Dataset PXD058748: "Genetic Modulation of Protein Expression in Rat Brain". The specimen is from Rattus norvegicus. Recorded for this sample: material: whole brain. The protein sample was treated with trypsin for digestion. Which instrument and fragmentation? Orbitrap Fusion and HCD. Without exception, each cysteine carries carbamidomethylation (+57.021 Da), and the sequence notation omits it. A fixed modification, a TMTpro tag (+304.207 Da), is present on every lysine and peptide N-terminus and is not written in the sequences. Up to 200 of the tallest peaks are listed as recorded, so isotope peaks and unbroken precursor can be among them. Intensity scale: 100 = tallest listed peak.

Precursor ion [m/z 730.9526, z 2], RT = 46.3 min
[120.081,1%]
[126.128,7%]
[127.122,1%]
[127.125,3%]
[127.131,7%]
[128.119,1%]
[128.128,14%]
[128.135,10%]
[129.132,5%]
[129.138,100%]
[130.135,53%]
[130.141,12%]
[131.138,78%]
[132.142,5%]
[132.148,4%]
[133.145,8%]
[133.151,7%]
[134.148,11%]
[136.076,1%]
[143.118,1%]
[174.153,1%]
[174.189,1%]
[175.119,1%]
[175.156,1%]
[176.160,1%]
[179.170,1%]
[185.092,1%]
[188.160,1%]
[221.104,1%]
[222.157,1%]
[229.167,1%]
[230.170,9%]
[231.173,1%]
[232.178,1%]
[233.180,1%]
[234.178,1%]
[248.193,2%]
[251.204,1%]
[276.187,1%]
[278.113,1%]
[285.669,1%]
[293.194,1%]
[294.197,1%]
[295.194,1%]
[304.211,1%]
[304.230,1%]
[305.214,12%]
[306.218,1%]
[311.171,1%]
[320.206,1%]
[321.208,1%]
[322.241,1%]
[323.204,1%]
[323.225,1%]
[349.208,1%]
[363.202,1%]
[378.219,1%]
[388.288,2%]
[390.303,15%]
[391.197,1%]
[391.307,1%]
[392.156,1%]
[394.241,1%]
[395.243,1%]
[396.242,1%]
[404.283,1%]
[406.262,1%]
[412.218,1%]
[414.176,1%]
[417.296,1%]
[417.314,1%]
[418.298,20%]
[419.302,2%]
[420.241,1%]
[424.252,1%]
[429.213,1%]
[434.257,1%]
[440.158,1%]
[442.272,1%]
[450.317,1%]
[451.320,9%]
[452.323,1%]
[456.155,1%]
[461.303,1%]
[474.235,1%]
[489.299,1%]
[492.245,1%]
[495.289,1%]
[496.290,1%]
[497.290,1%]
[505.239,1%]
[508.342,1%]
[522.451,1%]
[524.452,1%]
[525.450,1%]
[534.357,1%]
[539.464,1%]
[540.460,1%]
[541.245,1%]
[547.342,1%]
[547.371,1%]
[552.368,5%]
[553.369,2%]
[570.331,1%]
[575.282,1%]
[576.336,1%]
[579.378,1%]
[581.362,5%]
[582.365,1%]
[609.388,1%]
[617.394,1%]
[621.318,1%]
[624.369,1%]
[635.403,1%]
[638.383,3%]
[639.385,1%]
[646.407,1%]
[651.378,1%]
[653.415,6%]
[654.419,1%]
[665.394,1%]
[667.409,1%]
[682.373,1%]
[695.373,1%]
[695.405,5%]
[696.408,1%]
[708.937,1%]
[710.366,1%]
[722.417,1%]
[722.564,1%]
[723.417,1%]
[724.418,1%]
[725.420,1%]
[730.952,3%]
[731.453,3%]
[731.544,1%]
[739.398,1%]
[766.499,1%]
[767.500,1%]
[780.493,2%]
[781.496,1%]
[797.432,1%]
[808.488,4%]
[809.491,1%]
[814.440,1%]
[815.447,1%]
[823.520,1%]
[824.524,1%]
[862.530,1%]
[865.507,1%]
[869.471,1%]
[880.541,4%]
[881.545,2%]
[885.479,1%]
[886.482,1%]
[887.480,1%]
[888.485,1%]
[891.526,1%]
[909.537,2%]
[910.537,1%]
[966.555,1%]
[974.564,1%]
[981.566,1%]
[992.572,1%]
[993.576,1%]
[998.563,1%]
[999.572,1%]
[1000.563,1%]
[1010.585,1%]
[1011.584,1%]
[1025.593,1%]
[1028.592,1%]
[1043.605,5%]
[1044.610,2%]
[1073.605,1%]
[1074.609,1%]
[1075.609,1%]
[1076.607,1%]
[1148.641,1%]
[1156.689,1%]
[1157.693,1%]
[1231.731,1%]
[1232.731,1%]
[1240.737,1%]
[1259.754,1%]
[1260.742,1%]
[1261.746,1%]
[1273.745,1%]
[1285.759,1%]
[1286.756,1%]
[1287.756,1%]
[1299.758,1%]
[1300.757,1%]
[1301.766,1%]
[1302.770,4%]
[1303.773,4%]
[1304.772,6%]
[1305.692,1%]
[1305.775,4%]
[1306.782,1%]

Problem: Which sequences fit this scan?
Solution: IYGGLTTK
Probability: 99%

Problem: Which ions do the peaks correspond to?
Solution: y1 451.320, y2 552.368, y3 653.415, y4 766.499, y5 823.520, y6 880.541, y7 1043.605, b1 418.298, b2 581.362, b3 638.383, b4 695.405, b5 808.488, b6 909.537, b7 1010.585, y2-18 534.357, y3-18 635.403, y6-18 862.530, y7-18 1025.593, b6-18 891.526, b7-18 992.572, a1 390.303, a4 667.409, a5 780.493, a6 881.545, precursor^2 730.952, int(YGG) 278.113, int(YGGL) 391.197, immonium Y 136.076, cleaved tag 305.214, tag reporter 126.128, tag reporter 127.122, tag reporter 127.125, tag reporter 127.131, tag reporter 128.128, tag reporter 128.135, tag reporter 129.132, tag reporter 129.138, tag reporter 130.135, tag reporter 130.141, tag reporter 131.138, tag reporter 132.142, tag reporter 132.148, tag reporter 133.145, tag reporter 133.151, tag reporter 134.148, cleaved tag iso1 306.218, a1 iso1 391.307, b1 iso1 419.302, y1 iso1 452.323, y2 iso1 553.369, b2 iso1 582.365, b3 iso1 639.385, y3 iso1 654.419, b4 iso1 696.408, precursor^2 iso1 731.453, y4 iso1 767.500, a5 iso1 781.496, b5 iso1 809.491, y5 iso1 824.524, b6 iso1 910.537, b7-18 iso1 993.576, b7 iso1 1011.584, y7 iso1 1044.610

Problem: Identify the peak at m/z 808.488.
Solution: The signal at m/z 808.488 corresponds to b5, namely the first 5 residues (IYGGL), charge 1+.

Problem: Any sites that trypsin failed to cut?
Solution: None.